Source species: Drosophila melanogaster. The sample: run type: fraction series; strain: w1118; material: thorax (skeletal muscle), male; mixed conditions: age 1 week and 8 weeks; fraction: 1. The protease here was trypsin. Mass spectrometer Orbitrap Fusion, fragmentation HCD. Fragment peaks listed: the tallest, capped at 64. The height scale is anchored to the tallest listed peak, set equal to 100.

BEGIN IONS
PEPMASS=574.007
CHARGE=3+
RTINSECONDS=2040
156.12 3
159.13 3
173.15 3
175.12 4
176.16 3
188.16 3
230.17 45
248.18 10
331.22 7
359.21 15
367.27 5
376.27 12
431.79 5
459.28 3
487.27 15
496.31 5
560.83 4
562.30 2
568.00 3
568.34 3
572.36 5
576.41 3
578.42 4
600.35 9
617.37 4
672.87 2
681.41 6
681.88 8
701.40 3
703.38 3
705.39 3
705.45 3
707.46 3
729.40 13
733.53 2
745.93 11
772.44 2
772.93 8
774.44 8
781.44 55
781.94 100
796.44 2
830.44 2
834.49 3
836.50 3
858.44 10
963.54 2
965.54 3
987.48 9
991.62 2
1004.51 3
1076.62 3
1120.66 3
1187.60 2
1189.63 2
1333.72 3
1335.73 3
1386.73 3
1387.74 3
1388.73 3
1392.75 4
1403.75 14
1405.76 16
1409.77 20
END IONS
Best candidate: (tmt)-EQLEEEK(tmt)K(tmt) - 0.99
Intensity explained: 37%
Cleavages seen: 7 of 7
Matched peaks:
| m/z | ion |
|---|---|
| 230.17 | tag ion |
| 359.21 | b1 |
| 487.27 | b2 |
| 729.40 | b4 |
| 376.27 | y1 |
| 858.44 | b5 |
| 600.35 | b3 |
| 987.48 | b6 |
| 331.22 | a1 |
| 681.41 | y7^2 |
| 496.31 | y4^2 |
| 367.27 | y2^2 |
| 431.79 | y3^2 |
| 572.36 | a3 |
| 617.37 | y6^2 |
| 560.83 | y5^2 |
| 568.34 | precursor-17^3 |
| 459.28 | a2 |
| 1120.66 | y5 |
| 701.40 | a4 |
| 568.00 | precursor-18^3 |
| 672.87 | b7^2 |
| 733.53 | y2 |
| 991.62 | y4 |
| 830.44 | a5 |